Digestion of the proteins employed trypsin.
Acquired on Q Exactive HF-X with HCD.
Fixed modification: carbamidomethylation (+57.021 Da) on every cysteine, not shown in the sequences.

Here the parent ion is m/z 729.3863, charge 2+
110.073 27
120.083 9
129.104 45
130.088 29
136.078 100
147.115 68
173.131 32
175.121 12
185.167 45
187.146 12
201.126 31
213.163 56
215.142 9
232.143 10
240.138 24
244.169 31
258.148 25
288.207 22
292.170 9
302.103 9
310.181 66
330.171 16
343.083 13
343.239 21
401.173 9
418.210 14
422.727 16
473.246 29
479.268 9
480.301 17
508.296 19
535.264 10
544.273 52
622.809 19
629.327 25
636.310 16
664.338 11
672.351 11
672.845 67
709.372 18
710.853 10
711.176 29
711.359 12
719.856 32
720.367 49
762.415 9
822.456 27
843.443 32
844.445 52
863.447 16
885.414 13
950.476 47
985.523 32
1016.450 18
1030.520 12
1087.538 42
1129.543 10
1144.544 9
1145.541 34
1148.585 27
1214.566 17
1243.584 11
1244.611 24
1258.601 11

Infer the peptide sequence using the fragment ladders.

The precursor at m/z 729.3863, charge 2+, has a neutral mass of 1456.758 Da.

y ions, from the C-terminus, starting at water plus a proton (19.018):
y1 147.115: +128.097 = K
y2 310.181: +163.066 = Y
y3 473.246: +163.065 = Y
y4 636.310: +163.064 = Y
y6 863.447: +227.137 = a mass that would fit A + R, or L/I + N, or Q + V
y7 950.476: +87.029 = S
y8 1087.538: +137.062 = H
Beyond the last y ion, up to the whole peptide (MH+): 370.23 = an unassigned stretch

Beginning at a proton (1.007), read the b ions from the N-terminus:
b2 201.126: +200.119 = a mass that would fit L/I + S, or T + V
b3 258.148: +57.022 = G
b5 508.296: +250.148 = a mass that would fit H + L/I
b7 709.372: +201.076 = a mass that would fit N + S
b8 822.456: +113.084 = L/I
b9 985.523: +163.067 = Y
b10 1148.585: +163.062 = Y
From the end of the b ladder to the whole peptide (MH+, less water): 291.17 = a mass that would fit K + Y

From b 258.148, y 1087.538 and the neutral mass: 113.09 = L/I
From b 709.372, y 863.447 and the neutral mass: 114.05 = N

From these steps alone: [gap 200.119]GLHSNLYYYK. Each L may be isoleucine.

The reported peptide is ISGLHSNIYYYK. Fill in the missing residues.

200.119 = IS (calculated 200.116)
Peptide mass: 1456.735 Da (calculated).

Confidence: confident
What each peak is:
imm. H	110.073
y1-H2O	129.104
y1-NH3	130.088
imm. Y	136.078
y1	147.115
a2	173.131
b2	201.126
b3-H2O	240.138
b3	258.148
y2-H2O	292.170
y2	310.181
y3	473.246
a5	480.301
b5	508.296
y8-H2O++	535.264
y8++	544.273
y10++	629.327
y4	636.310
y11++	672.845
b7	709.372
b8	822.456
y6	863.447
y7	950.476
b9	985.523
y8	1087.538
b10	1148.585